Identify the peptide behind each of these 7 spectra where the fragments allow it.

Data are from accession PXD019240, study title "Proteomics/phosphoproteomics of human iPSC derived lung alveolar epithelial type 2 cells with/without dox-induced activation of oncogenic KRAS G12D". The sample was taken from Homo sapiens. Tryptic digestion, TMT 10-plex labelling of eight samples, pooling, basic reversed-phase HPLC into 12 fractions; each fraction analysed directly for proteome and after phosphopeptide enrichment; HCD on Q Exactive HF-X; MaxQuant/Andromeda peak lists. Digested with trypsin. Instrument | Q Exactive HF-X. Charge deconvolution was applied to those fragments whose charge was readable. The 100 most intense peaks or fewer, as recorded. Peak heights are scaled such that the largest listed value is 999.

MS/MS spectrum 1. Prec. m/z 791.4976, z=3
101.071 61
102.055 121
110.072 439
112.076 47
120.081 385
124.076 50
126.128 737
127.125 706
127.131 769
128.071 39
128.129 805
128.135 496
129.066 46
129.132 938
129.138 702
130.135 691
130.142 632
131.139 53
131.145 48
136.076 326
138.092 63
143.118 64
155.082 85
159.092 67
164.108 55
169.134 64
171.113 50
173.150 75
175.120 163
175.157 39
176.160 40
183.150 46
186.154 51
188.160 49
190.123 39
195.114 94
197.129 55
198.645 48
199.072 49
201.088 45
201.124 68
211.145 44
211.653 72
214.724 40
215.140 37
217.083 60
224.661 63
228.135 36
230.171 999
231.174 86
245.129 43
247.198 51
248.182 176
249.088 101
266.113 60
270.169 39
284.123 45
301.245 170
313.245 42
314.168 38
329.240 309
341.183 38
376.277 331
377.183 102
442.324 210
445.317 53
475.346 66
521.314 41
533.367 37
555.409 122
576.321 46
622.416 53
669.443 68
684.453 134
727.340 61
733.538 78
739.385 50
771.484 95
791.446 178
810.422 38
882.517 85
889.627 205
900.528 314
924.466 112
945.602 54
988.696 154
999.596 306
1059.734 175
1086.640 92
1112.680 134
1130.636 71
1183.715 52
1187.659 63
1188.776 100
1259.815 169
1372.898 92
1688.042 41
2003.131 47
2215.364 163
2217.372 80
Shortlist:
#1 [TMT6plex]-VILESEVIAEAVGVK[TMT6plex]K[TMT6plex] isolated at M+1: confident, 99%
Assignments: 102.055 (immonium E), 126.128 (reporter), 127.125 (reporter), 127.131 (reporter), 128.129 (reporter), 128.135 (reporter), 129.132 (reporter), 129.138 (reporter), 130.135 (reporter), 130.142 (reporter), 131.139 (reporter), 131.145 (reporter), 228.135 (internal AVG), 230.171 (tag ion), 231.174 (tag ion isotope), 301.245 (a1), 329.240 (b1), 376.277 (y1), 442.324 (b2), 445.317 (y4(2+)), 555.409 (b3), 684.453 (b4), 733.538 (y2), 771.484 (b5), 882.517 (b6-H2O), 889.627 (y4), 900.528 (b6), 988.696 (y5), 999.596 (b7), 1059.734 (y6), 1112.680 (b8), 1183.715 (b9), 1188.776 (y7), 1259.815 (y8), 1372.898 (y9), 1688.042 (y12)

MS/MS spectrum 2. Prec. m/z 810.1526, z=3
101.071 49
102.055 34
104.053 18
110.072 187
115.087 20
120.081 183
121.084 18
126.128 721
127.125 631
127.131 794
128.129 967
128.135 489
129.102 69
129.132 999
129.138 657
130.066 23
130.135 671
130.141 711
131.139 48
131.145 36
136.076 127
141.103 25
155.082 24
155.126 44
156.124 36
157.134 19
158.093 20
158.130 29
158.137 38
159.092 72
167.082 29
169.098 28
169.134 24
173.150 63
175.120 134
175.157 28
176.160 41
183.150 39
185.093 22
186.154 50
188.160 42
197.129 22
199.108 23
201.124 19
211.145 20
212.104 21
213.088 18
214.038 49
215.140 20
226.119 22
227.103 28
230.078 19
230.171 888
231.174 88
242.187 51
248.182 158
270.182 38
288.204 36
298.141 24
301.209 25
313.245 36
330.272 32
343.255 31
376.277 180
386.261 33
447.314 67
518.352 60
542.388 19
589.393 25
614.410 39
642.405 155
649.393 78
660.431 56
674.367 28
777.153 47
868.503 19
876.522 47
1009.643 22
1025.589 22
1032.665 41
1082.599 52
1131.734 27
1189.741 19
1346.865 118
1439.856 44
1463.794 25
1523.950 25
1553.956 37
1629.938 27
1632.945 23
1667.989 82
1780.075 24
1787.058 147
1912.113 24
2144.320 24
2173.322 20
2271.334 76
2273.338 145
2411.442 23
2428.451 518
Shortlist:
#1 [TMT6plex]-ALK[Succinyl]PEVDK[TMT6plex]LNIMAAK[TMT6plex]: probable, 90%
Assignments: 102.055 (immonium E), 104.053 (immonium M), 126.128 (reporter), 127.125 (reporter), 127.131 (reporter), 128.129 (reporter), 128.135 (reporter), 129.132 (reporter), 129.138 (reporter), 130.135 (reporter), 130.141 (reporter), 131.139 (reporter), 131.145 (reporter), 230.171 (tag ion), 231.174 (tag ion isotope), 301.209 (b1), 376.277 (y1), 447.314 (y2), 518.352 (y3), 614.410 (a3), 642.405 (b3), 649.393 (y4), 868.503 (b5), 876.522 (y6), 1082.599 (b7), 1346.865 (y8), 1439.856 (b8), 1780.075 (b11), 1787.058 (y12), 2428.451 (precursor)

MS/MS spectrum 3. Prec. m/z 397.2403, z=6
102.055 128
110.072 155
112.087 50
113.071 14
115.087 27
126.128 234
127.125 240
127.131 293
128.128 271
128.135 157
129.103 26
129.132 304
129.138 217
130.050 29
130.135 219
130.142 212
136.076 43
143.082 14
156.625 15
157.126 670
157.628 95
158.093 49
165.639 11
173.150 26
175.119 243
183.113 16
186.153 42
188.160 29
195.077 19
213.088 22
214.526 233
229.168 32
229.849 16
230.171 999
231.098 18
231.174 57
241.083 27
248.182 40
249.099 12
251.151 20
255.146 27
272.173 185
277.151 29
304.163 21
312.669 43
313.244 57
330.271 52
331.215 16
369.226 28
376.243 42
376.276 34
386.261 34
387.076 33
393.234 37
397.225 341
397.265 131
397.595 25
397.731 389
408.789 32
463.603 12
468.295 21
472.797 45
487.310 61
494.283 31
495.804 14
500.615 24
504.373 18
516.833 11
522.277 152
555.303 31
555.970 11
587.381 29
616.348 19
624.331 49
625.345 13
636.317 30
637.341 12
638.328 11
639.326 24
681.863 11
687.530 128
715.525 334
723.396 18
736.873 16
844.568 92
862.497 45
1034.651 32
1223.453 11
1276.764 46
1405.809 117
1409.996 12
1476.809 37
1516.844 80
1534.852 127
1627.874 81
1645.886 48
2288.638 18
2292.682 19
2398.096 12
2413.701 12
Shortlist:
#1 YGTSIK[TMT6plex]QRLEEIEIIK[TMT6plex]: unlikely, 25%
#2 other: likely, 75%
Assignments: 102.055 (immonium E), 112.087 (immonium R-NH3), 126.128 (reporter), 127.125 (reporter), 127.131 (reporter), 128.128 (reporter), 128.135 (reporter), 129.132 (reporter), 129.138 (reporter), 130.135 (reporter), 130.142 (reporter), 136.076 (immonium Y), 230.171 (tag ion), 231.174 (tag ion isotope), 376.276 (y1), 487.310 (y6(2+)), 844.568 (y5), 862.497 (b6-NH3), 1276.764 (b9), 1405.809 (b10), 1516.844 (b11-H2O), 1534.852 (b11)

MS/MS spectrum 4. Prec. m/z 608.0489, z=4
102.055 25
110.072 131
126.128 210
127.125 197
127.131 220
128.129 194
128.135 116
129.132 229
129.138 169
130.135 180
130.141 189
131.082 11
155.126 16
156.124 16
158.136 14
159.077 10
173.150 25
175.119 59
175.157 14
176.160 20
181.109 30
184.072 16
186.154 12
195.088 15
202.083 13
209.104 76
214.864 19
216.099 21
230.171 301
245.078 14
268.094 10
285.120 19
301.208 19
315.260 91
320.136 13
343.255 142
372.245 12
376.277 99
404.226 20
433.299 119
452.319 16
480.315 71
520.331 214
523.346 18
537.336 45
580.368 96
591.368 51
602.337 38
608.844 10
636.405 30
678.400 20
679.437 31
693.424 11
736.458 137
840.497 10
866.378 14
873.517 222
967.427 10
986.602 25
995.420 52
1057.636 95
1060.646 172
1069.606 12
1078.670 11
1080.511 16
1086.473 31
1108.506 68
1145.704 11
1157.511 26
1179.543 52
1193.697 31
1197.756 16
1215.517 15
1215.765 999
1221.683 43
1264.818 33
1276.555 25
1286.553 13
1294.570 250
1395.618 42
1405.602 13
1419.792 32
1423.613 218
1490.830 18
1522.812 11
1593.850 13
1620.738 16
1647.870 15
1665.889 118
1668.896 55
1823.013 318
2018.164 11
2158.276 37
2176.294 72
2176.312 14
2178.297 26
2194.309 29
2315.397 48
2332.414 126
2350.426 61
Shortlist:
#1 HAEQERDELADEITNSASGK[TMT6plex]: confident, 99%
Assignments: 102.055 (immonium E), 110.072 (immonium H), 126.128 (reporter), 127.125 (reporter), 127.131 (reporter), 128.129 (reporter), 128.135 (reporter), 129.132 (reporter), 129.138 (reporter), 130.135 (reporter), 130.141 (reporter), 181.109 (a2), 209.104 (b2), 216.099 (internal ASG), 230.171 (tag ion), 320.136 (b3-H2O), 376.277 (y1), 433.299 (y2), 520.331 (y3), 591.368 (y4), 678.400 (y5), 866.378 (b7), 967.427 (a8), 995.420 (b8), 1080.511 (a9), 1108.506 (b9), 1179.543 (b10), 1276.555 (b11-H2O), 1294.570 (b11), 1395.618 (a12), 1405.602 (b12-H2O), 1423.613 (b12)

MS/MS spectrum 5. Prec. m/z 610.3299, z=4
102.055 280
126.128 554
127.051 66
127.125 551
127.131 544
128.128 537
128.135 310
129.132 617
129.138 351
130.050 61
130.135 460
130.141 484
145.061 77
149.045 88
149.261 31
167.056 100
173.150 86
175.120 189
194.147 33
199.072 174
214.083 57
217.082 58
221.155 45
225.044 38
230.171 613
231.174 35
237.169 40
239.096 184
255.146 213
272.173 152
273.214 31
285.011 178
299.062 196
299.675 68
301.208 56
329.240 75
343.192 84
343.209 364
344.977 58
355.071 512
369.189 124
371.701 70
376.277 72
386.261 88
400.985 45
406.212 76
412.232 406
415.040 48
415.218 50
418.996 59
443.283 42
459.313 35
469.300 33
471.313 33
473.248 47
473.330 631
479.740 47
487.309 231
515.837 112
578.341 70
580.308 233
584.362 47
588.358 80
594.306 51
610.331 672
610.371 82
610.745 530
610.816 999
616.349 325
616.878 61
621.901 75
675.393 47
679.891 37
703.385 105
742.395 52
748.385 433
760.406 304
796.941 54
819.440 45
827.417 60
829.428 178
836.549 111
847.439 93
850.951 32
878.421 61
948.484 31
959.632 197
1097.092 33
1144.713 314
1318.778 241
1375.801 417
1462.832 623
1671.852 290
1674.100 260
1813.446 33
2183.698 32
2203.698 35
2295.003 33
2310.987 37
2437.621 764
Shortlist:
#1 [TMT6plex]-VGTESGSESGSSNAK[TMT6plex]EPK[TMT6plex]: confident, 99%
Assignments: 102.055 (immonium E), 126.128 (reporter), 127.125 (reporter), 127.131 (reporter), 128.128 (reporter), 128.135 (reporter), 129.132 (reporter), 129.138 (reporter), 130.135 (reporter), 130.141 (reporter), 230.171 (tag ion), 231.174 (tag ion isotope), 237.169 (y2(2+)), 329.240 (b1), 376.277 (y1), 386.261 (b2), 459.313 (a3), 469.300 (b3-H2O), 471.313 (y4-H2O(2+)), 473.330 (y2), 487.309 (b3), 515.837 (y5(2+)), 584.362 (y3-H2O), 588.358 (a4), 610.331 (precursor(4+)), 616.349 (b4), 675.393 (a5), 679.891 (y9-NH3(2+)), 703.385 (b5), 742.395 (b6-H2O), 760.406 (b6), 819.440 (a7), 829.428 (b7-H2O), 847.439 (b7), 959.632 (y4), 1144.713 (y6), 1318.778 (y8), 1375.801 (y9), 1462.832 (y10)

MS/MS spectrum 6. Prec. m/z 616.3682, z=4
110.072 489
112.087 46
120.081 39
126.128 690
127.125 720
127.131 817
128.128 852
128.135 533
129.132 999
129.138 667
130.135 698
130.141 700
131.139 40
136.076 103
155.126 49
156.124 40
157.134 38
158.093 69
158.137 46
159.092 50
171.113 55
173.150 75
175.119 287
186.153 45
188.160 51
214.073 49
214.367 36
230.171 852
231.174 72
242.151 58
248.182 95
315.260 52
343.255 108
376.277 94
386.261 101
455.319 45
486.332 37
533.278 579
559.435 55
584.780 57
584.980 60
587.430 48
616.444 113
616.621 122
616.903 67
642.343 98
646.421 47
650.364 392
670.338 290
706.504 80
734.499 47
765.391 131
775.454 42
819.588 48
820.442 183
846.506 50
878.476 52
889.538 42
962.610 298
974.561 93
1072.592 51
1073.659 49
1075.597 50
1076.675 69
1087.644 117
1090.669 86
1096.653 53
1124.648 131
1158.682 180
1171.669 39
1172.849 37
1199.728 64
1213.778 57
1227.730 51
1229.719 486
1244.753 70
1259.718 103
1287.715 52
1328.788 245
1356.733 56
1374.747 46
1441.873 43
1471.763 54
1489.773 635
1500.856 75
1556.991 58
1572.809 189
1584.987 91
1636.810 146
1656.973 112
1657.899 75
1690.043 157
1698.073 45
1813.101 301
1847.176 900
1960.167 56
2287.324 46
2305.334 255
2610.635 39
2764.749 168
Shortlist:
#1 [TMT6plex]-K[TMT6plex]FLDAGHK[TMT6plex]LN[Deamidated]FAVASR: confident, 99%
Assignments: 110.072 (immonium H), 112.087 (immonium R-NH3), 120.081 (immonium F), 126.128 (reporter), 127.125 (reporter), 127.131 (reporter), 128.128 (reporter), 128.135 (reporter), 129.132 (reporter), 129.138 (reporter), 130.135 (reporter), 130.141 (reporter), 131.139 (reporter), 158.093 (y1-NH3), 175.119 (y1), 230.171 (tag ion), 231.174 (tag ion isotope), 242.151 (internal AVA), 559.435 (a1), 587.430 (b1), 650.364 (y6), 706.504 (a2), 734.499 (b2), 765.391 (y7), 819.588 (a3), 878.476 (y8), 962.610 (b4), 1090.669 (b6), 1199.728 (a7), 1227.730 (b7), 1500.856 (y12), 1556.991 (a8), 1584.987 (b8), 1698.073 (b9), 1813.101 (b10), 1960.167 (b11)

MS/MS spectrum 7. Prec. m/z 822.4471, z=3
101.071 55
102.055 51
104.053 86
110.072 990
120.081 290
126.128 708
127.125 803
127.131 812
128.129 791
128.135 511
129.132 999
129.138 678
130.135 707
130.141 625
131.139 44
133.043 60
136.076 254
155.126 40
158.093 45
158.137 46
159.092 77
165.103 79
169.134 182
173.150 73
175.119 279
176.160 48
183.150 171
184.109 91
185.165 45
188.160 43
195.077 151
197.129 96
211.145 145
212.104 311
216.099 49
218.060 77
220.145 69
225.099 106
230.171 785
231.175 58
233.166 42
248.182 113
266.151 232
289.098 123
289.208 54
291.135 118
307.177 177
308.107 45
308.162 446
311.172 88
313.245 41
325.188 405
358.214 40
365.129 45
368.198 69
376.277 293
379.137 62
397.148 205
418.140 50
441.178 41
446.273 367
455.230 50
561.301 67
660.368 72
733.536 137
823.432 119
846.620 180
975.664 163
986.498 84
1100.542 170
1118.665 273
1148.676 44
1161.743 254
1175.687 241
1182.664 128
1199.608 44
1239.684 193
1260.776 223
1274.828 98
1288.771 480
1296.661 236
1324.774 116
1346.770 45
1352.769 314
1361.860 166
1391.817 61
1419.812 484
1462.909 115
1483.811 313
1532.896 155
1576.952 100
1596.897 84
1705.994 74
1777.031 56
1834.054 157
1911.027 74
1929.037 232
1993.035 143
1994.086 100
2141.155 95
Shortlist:
#1 NPLFC[Carbamidomethyl]GAENTSLWELK[TMT6plex]K[TMT6plex]: confident, 99%
Assignments: 102.055 (immonium E), 120.081 (immonium F), 126.128 (reporter), 127.125 (reporter), 127.131 (reporter), 128.129 (reporter), 128.135 (reporter), 129.132 (reporter), 129.138 (reporter), 130.135 (reporter), 130.141 (reporter), 131.139 (reporter), 133.043 (immonium C(cam)), 159.092 (immonium W), 184.109 (a2), 195.077 (b2-NH3), 212.104 (b2), 230.171 (tag ion), 231.175 (tag ion isotope), 289.098 (internal C[Carbamidomethyl]GA), 307.177 (b3-H2O), 308.162 (b3-NH3), 325.188 (b3), 358.214 (internal PLF), 365.129 (internal FC[Carbamidomethyl]G), 376.277 (y1), 418.140 (internal C[Carbamidomethyl]GAE), 455.230 (b4-NH3), 733.536 (y2), 846.620 (y3), 975.664 (y4), 1161.743 (y5), 1274.828 (y6), 1361.860 (y7), 1462.909 (y8), 1576.952 (y9), 1705.994 (y10), 1777.031 (y11), 1834.054 (y12), 1994.086 (y13), 2141.155 (y14)